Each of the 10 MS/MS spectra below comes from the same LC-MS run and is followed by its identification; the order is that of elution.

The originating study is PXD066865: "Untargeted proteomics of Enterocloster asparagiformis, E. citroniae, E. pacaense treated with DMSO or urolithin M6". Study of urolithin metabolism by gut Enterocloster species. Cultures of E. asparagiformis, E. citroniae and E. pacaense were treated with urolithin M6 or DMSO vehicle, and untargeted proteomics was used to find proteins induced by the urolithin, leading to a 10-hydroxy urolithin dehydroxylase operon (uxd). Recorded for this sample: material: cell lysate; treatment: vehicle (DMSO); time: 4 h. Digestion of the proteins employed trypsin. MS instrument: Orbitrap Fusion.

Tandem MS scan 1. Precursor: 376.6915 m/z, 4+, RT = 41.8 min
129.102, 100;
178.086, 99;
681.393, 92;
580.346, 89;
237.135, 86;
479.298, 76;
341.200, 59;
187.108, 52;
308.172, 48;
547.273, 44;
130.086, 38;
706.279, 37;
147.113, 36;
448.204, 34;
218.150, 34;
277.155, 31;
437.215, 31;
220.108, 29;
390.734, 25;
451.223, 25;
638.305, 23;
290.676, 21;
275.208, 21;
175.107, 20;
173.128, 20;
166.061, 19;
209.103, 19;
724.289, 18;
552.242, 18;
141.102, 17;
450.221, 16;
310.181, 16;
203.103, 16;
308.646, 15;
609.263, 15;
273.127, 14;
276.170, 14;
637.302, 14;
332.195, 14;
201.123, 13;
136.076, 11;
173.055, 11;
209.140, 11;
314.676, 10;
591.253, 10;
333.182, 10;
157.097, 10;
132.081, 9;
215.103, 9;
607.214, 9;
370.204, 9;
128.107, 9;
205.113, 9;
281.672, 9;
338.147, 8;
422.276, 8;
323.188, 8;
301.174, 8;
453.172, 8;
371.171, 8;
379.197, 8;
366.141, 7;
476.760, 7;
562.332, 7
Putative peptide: VHAEDGDVTTGFKK
Confidence: 99%
Chemical formula: C65H102N18O23 | Precursor mass error: +0.2 ppm | Share of listed intensity explained: 66% | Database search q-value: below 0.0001
Peak assignments: 129.102 y1-H2O, 130.086 y1-NH3, 147.113 y1, 173.055 internal DG, 173.128 internal VT-CO, 175.107 internal TT-CO, 187.108 internal DV-CO, 201.123 internal VT, 203.103 internal TT, 209.103 internal HA, 209.140 a2, 215.103 internal DV, 237.135 b2, 275.208 y2, 276.170 internal FK, 281.672 y5-H2O++, 290.676 y5++, 308.172 b3, 332.195 y6-H2O++, 338.147 internal HAE, 341.200 y6++, 390.734 y7++, 422.276 y3, 437.215 b4, 453.172 internal HAED, 476.760 y9++, 479.298 y4, 552.242 b5, 562.332 y5-H2O, 580.346 y5, 591.253 b6-H2O, 609.263 b6, 681.393 y6, 706.279 b7-H2O, 724.289 b7

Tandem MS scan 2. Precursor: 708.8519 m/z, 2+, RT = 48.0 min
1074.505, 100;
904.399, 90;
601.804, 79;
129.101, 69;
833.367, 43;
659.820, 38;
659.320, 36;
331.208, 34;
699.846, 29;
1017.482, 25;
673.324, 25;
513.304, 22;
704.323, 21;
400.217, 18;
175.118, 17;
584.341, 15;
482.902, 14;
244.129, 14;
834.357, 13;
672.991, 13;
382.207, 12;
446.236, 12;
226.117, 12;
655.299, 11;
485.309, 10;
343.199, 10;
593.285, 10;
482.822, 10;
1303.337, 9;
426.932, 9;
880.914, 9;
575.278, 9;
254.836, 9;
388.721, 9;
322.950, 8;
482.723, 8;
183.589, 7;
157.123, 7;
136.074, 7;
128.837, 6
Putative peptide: VDKGLAEEEDGVR
Confidence: 99%
Chemical formula: C58H97N17O24 | Precursor mass error: +0.0 ppm | Share of listed intensity explained: 72% | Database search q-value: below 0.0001
Peak assignments: 175.118 y1, 244.129 internal DK, 331.208 y3, 343.199 b3, 382.207 b4-H2O, 400.217 b4, 446.236 y4, 485.309 a5, 513.304 b5, 575.278 y5, 584.341 b6, 593.285 y11-NH3++, 601.804 y11++, 659.320 y12++, 659.820 y12++ isotope, 699.846 parent-H2O++, 704.323 y6, 833.367 y7, 904.399 y8, 1017.482 y9, 1074.505 y10

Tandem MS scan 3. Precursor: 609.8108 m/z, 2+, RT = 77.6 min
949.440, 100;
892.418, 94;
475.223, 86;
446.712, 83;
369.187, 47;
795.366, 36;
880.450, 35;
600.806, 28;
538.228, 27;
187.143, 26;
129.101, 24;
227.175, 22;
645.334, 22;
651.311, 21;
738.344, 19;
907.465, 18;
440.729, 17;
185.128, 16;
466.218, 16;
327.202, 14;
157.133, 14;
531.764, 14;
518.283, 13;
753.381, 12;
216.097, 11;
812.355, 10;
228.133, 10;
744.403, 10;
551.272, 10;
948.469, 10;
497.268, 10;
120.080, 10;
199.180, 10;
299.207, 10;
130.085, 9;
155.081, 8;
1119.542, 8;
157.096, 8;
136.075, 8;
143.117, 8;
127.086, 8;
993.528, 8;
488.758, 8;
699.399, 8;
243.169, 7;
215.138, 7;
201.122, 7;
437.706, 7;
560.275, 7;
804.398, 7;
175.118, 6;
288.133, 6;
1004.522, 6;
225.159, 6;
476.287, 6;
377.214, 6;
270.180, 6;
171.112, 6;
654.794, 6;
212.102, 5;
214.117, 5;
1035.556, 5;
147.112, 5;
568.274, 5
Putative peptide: VGIGPGSIC[+58.0055]TTR
Confidence: 90%
Peak assignments: 127.086 internal GP-CO, 129.101 a2, 143.117 internal GI-CO, 155.081 internal GP, 157.096 b2, 171.112 internal GI, 175.118 y1, 201.122 internal SI, 212.102 internal GPG, 228.133 internal GIG, 270.180 b3, 299.207 a4, 327.202 b4, 377.214 y3, 437.706 y8-H2O++, 446.712 y8++, 466.218 y9-H2O++, 475.223 y9++, 531.764 y10++, 538.228 y4, 551.272 y11-H2O++, 560.275 y11++, 600.806 parent-H2O++, 651.311 y5, 738.344 y6, 795.366 y7, 892.418 y8, 949.440 y9, 1119.542 y11

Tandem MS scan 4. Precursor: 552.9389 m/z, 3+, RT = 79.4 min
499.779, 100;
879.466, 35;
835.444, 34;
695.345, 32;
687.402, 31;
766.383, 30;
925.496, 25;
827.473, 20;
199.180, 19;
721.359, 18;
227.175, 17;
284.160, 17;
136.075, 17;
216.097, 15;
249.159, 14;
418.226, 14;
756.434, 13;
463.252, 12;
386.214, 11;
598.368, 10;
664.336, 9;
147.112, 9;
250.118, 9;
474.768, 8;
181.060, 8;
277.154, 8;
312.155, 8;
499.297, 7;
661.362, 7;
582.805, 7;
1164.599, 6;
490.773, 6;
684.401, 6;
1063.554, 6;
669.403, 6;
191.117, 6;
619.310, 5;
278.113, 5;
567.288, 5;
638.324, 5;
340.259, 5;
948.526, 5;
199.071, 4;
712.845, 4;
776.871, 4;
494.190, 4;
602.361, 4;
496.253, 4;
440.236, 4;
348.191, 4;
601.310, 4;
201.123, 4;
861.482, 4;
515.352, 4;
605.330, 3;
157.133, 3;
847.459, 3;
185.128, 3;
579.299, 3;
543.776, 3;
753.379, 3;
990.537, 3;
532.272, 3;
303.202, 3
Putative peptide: SQNYTDIPNKWYK
Confidence: 99%
Chemical formula: C76H109N19O23 | Precursor mass error: +0.3 ppm | Share of listed intensity explained: 24% | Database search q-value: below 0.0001
Peak assignments: 136.075 Imm-Y, 147.112 y1, 199.071 b2-NH3, 216.097 b2, 418.226 y6++, 474.768 y7++, 494.190 internal NYTD, 496.253 y3, 582.805 y9++, 664.336 y10++, 712.845 y11-NH3++, 721.359 y11++, 776.871 y12-NH3++, 835.444 y6, 948.526 y7, 1063.554 y8, 1164.599 y9
Probably mixed in: LIIAGASAYAR/2 at m/z 553.32, with 227.175 b2, 340.259 b3, 567.288 y5, 638.324 y6, 695.345 y7, 766.383 y8, 879.466 y9

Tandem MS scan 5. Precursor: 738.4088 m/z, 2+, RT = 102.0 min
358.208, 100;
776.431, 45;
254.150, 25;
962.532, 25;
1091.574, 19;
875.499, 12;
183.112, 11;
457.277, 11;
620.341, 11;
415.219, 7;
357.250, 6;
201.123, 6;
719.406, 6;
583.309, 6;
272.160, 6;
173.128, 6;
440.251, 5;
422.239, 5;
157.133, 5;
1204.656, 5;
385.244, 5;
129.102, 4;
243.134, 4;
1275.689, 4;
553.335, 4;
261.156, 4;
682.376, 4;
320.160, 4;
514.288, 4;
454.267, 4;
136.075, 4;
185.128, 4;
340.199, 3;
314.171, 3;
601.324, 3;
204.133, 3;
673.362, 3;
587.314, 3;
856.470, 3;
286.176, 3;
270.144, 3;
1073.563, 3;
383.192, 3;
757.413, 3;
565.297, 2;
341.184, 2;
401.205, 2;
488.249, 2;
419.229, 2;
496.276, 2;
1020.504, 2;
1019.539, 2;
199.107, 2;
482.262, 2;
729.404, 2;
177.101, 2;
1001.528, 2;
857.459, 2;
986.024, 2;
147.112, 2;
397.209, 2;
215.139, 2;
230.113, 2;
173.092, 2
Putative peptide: VTALESVGVYVPGGK
Confidence: 99%
Chemical formula: C67H110N16O21 | Precursor mass error: -0.1 ppm | Share of listed intensity explained: 90% | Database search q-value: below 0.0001
Peak assignments: 129.102 y1-H2O, 136.075 Imm-Y, 147.112 y1, 157.133 internal AL-CO, 173.092 internal TA, 173.128 a2, 183.112 b2-H2O, 185.128 internal AL, 201.123 b2, 204.133 y2, 215.139 internal LE-CO, 243.134 internal LE, 254.150 b3-H2O, 261.156 y3, 272.160 b3, 286.176 internal TAL, 314.171 internal ALE, 320.160 internal GVY, 340.199 y4-H2O, 341.184 y4-NH3, 357.250 a4, 358.208 y4, 385.244 b4, 401.205 internal ALES, 415.219 internal TALE, 419.229 internal VGVY, 440.251 y5-NH3, 457.277 y5, 496.276 b5-H2O, 514.288 b5, 583.309 b6-H2O, 601.324 b6, 620.341 y6, 682.376 b7-H2O, 719.406 y7, 729.404 parent-H2O++, 757.413 b8, 776.431 y8, 856.470 b9, 875.499 y9, 962.532 y10, 1001.528 b10-H2O, 1019.539 b10, 1073.563 y11-H2O, 1091.574 y11, 1204.656 y12, 1275.689 y13

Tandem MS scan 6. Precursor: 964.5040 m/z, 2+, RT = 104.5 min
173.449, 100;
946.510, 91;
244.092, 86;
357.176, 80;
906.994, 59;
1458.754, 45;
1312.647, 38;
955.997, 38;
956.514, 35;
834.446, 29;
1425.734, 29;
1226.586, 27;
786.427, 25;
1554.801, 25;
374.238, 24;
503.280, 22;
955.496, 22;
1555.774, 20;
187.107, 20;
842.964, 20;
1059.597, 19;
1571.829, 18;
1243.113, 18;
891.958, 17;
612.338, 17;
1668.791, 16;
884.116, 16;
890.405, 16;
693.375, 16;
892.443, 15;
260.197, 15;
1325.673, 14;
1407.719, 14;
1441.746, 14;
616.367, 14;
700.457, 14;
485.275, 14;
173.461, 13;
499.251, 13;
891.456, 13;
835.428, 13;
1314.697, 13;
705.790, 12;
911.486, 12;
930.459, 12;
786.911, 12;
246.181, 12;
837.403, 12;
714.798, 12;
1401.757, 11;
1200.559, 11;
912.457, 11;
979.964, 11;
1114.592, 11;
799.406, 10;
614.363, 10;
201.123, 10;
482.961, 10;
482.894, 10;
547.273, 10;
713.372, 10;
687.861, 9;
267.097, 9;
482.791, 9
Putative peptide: DQLIGSAEERNVLENLK
Confidence: 99%
Chemical formula: C81H138N24O30 | Precursor mass error: -4.0 ppm | Share of listed intensity explained: 46% | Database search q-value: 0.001 | Protein: Ferredoxin (ABID13_005700, A0A3E2VB68)
Peak assignments: 244.092 b2, 260.197 y2, 357.176 b3, 374.238 y3, 485.275 y4-H2O, 503.280 y4, 616.367 y5, 713.372 b13++, 786.427 y14++, 834.446 y15-NH3++, 842.964 y15++, 891.456 b16++, 891.958 b16++ isotope, 906.994 y16++, 955.496 parent-H2O++, 955.997 parent-NH3++, 1312.647 b12, 1314.697 y11, 1407.719 b13-H2O, 1425.734 b13, 1458.754 y13, 1571.829 y14

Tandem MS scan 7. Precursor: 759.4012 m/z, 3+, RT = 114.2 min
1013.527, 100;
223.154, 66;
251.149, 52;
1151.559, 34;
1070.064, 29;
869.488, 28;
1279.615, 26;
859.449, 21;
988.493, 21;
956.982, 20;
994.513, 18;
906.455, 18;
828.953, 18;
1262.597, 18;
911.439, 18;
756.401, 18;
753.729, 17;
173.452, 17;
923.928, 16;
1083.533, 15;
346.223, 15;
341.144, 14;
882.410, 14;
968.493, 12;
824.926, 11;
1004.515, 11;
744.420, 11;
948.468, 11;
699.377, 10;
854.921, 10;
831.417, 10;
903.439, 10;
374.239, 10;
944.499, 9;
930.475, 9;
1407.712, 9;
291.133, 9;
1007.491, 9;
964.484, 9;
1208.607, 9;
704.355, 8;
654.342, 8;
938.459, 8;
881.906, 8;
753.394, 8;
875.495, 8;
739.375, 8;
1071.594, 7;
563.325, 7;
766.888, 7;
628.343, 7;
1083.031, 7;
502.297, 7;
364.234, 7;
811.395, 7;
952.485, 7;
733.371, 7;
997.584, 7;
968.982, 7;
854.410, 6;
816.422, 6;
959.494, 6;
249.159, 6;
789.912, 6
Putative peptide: HILTYAGLKQYEDELQNLK
Confidence: 99%
Chemical formula: C103H162N26O32 | Precursor mass error: -1.4 ppm | Share of listed intensity explained: 66% | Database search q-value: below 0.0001
Peak assignments: 223.154 a2, 251.149 b2, 346.223 b3-H2O, 364.234 b3, 374.239 y3, 502.297 y4, 563.325 b10++, 628.343 b5, 699.377 b6, 704.355 y11++, 744.420 y6, 753.394 parent-H2O+++, 753.729 parent-NH3+++, 756.401 b7, 766.888 b13++, 816.422 y14-NH3++, 824.926 y14++, 831.417 b14++, 859.449 y7, 869.488 b8, 906.455 y15++, 948.468 y16-NH3++, 956.982 y16++, 988.493 y8, 997.584 b9, 1004.515 y17-H2O++, 1013.527 y17++, 1070.064 y18++, 1151.559 y9, 1262.597 y10-NH3, 1279.615 y10, 1407.712 y11

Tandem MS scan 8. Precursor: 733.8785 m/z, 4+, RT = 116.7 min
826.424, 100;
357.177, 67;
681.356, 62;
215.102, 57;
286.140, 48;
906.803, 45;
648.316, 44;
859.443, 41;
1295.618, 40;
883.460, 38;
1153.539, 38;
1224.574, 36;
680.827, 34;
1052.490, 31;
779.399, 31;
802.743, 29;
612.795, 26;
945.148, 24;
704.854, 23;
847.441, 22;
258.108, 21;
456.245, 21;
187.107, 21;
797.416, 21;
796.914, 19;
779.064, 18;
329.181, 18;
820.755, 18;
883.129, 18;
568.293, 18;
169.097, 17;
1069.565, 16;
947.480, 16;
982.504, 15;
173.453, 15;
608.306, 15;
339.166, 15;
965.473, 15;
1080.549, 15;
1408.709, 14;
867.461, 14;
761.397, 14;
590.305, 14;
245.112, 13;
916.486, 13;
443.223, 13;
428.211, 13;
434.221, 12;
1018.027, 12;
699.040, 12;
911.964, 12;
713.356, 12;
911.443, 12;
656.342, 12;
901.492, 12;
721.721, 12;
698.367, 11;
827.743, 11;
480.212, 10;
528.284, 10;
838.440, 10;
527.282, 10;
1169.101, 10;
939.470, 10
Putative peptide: VDAAVAAGDKAAAQTALLAATSEIDKAC[+58.0055]TK
Confidence: 90%
Protein: Small ribosomal subunit protein bS20 (rpsT, A0A3E2VD97)
Peak assignments: 187.107 a2, 215.102 b2, 258.108 internal DAA, 286.140 b3, 329.181 a4, 339.166 b4-H2O, 357.177 b4, 456.245 b5, 480.212 y4, 527.282 b6, 590.305 y5-H2O, 608.306 y5, 612.795 y11++, 648.316 y12++, 704.854 y13++, 721.721 y21+++, 761.397 y14++, 779.064 y23+++, 779.399 y23+++ isotope, 796.914 y15++, 797.416 y15++ isotope, 802.743 y24+++, 826.424 y25+++, 838.440 y16-H2O++, 847.441 y16++, 859.443 y26+++, 883.129 y27+++, 883.460 y27+++ isotope, 906.803 y28+++, 945.148 y29+++, 965.473 y8, 982.504 y19++, 1018.027 y20++, 1052.490 y9, 1153.539 y10, 1224.574 y11, 1295.618 y12, 1408.709 y13

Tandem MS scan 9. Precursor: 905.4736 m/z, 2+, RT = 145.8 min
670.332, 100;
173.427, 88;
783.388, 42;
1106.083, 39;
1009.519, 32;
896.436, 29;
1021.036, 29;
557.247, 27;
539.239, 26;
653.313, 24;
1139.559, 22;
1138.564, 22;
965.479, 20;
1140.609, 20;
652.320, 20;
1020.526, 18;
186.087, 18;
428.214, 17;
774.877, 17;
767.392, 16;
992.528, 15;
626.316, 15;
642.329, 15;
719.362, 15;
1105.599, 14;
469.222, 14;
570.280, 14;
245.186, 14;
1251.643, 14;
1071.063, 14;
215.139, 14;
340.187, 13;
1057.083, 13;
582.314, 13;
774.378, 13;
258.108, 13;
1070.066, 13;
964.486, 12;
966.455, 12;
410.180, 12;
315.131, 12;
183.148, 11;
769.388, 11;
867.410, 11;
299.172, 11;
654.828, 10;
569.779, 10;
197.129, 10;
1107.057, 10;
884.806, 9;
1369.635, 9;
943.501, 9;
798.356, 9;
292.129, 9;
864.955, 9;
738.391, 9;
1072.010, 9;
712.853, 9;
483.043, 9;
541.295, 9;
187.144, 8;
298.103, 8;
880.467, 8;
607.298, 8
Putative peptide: GNHTFIPLEELGQEIL
Confidence: 99%
Chemical formula: C82H128N20O26 | Precursor mass error: +1.0 ppm | Share of listed intensity explained: 52% | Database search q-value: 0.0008
Peak assignments: 186.087 internal GQ, 245.186 y2, 258.108 internal QE, 299.172 internal LGQ, 315.131 internal GQE, 340.187 internal PLE, 410.180 b4, 428.214 internal ELGQ, 539.239 b5-H2O, 541.295 y5-H2O, 557.247 b5, 569.779 b10++, 570.280 b10++ isotope, 582.314 internal PLEEL, 626.316 b11++, 652.320 b6-H2O, 653.313 b6-NH3, 654.828 b12++, 670.332 b6, 767.392 b7, 774.378 b14-H2O++, 774.877 b14-NH3++, 783.388 b14++, 880.467 b8, 1009.519 b9, 1138.564 b10, 1139.559 b10 isotope, 1140.609 y10, 1251.643 b11

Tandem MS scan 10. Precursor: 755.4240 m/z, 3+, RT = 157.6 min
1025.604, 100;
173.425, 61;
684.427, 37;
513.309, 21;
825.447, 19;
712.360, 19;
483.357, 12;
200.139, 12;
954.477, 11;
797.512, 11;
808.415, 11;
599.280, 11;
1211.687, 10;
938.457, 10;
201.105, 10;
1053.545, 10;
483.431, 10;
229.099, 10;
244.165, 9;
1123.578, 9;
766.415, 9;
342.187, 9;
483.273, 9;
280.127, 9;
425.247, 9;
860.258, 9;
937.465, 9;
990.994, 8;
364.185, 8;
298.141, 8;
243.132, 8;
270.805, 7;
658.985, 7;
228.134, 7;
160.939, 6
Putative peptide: NLQDQILEVSVPMLPVVELK
Confidence: 90%
Chemical formula: C102H174N24O31S | Precursor mass error: +0.2 ppm | Share of listed intensity explained: 64% | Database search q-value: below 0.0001
Peak assignments: 200.139 a2, 201.105 internal PM-CO, 228.134 b2, 229.099 internal PM, 243.132 internal LE, 342.187 internal PML, 513.309 y9++, 599.280 b5, 684.427 y6, 712.360 b6, 797.512 y7, 808.415 b7-NH3, 825.447 b7, 937.465 b8-NH3, 954.477 b8, 1025.604 y9, 1053.545 b9, 1123.578 b10-NH3, 1211.687 y11